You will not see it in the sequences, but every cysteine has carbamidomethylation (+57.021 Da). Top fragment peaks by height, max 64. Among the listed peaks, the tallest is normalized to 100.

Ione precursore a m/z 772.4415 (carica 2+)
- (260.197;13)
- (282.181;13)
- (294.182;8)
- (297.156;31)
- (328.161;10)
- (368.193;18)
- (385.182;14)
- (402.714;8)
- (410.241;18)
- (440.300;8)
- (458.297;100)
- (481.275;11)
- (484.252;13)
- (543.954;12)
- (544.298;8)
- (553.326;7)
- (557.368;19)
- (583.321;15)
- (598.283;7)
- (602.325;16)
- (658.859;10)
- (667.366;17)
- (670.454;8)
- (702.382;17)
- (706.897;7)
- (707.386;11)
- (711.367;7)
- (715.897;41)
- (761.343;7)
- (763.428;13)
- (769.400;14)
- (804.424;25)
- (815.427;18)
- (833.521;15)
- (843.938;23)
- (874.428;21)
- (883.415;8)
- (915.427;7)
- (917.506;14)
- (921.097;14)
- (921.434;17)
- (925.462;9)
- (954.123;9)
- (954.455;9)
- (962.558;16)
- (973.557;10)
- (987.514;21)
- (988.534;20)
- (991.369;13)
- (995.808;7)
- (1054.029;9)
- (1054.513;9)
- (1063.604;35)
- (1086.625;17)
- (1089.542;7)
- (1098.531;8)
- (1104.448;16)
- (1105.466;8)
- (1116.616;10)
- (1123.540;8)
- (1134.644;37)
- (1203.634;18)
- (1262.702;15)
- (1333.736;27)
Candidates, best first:
1) LPAQATEYIVPTLK (0.99)
Mods: none
Chemical formula: C72H118N16O21
Theoretical neutral mass: 1542.8657 Da
Error: +1.7 ppm
Residues whose order the peaks leave open: P11-T12, L13-K14
Matched peaks:
| m/z | ion |
|---|---|
| 260.197 | y2 |
| 282.181 | b3 |
| 297.156 | internal PAQ |
| 368.193 | internal PAQA |
| 410.241 | b4 |
| 458.297 | y4 |
| 481.275 | b5 |
| 557.368 | y5 |
| 598.283 | internal PAQATE |
| 658.859 | y12-NH3²⁺ |
| 667.366 | y12²⁺ |
| 670.454 | y6 |
| 706.897 | y13-H2O²⁺ |
| 707.386 | y13-NH3²⁺ |
| 711.367 | b7 |
| 715.897 | y13²⁺ |
| 763.428 | prec-H2O²⁺ |
| 833.521 | y7 |
| 874.428 | b8 |
| 962.558 | y8 |
| 987.514 | b9 |
| 1063.604 | y9 |
| 1134.644 | y10 |
| 1262.702 | y11 |
| 1333.736 | y12 |
Another precursor seems to contribute: NNVNCTAHAGEAYGPESISQAIHNLGAHR, charge 4, m/z 772.86; its peaks: b3 328.161, y7 804.424, y8 917.506, y11 1203.634

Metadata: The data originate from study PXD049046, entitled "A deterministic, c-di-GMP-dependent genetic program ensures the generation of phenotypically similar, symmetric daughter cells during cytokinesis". Origin (species): Myxococcus xanthus. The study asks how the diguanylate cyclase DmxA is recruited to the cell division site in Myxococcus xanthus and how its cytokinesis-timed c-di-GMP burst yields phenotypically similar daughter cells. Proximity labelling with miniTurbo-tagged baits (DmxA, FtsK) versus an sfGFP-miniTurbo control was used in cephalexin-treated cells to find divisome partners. Conditions of this sample: material: cells; treatment: biotin 100 µM and cephalexin 35 µg/ml; time: 4 h; medium: 1% CTT liquid medium; extract: streptavidin enrichment of biotinylated proteins, on-bead tryptic digest. Protease for the digest: trypsin. Measured on Orbitrap Exploris 480 (HCD).